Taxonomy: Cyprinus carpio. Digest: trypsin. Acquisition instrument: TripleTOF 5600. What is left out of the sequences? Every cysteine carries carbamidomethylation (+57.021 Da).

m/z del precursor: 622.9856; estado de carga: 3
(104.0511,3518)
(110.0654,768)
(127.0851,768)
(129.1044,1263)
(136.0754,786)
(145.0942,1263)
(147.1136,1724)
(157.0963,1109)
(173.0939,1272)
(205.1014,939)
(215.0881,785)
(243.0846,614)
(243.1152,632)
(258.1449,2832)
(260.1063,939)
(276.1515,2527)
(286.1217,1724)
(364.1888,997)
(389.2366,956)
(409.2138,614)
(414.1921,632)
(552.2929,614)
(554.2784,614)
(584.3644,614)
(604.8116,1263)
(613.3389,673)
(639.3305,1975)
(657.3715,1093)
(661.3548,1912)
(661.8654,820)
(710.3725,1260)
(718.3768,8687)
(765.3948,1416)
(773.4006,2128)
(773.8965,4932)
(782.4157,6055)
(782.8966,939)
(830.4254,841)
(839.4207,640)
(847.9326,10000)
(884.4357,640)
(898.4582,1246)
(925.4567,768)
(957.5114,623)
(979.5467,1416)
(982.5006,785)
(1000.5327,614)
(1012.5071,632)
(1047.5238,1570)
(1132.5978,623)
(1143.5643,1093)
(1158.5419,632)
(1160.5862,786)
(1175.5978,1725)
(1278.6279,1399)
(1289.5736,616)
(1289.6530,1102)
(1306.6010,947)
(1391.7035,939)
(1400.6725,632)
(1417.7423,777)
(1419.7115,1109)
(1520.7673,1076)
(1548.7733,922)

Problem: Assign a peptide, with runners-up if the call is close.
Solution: ATMQNLNDRLASYLEK
Confidence: 99%

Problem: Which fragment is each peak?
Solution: 147.1136 -> y1 | 276.1515 -> y2 | 389.2366 -> y3 | 552.2929 -> y4 | 639.3305 -> y5 | 710.3725 -> y6 | 979.5467 -> y8 | 604.8116 -> y10^2 | 661.3548 -> y11^2 | 718.3768 -> y12^2 | 782.4157 -> y13^2 | 847.9326 -> y14^2 | 898.4582 -> y15^2 | 173.0939 -> b2 | 258.1449 -> y2-H2O | 1417.7423 -> y12-H2O | 773.4006 -> y13-H2O^2 | 773.8965 -> y13-NH3^2 | 839.4207 -> y14-NH3^2 | 286.1217 -> b3-H2O | 145.0942 -> a2 | 260.1063 -> int(MQ) | 104.0511 -> immonium M | 136.0754 -> immonium Y

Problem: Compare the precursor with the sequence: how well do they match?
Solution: The calculated m/z is 622.9841, so the error is +2.4 ppm.

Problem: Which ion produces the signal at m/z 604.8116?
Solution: The ion y10^2 gives the peak at m/z 604.8116; it corresponds to the last 10 residues (NDRLASYLEK), charge 2+.

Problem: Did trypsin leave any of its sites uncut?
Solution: Total missed: 1 (after R9).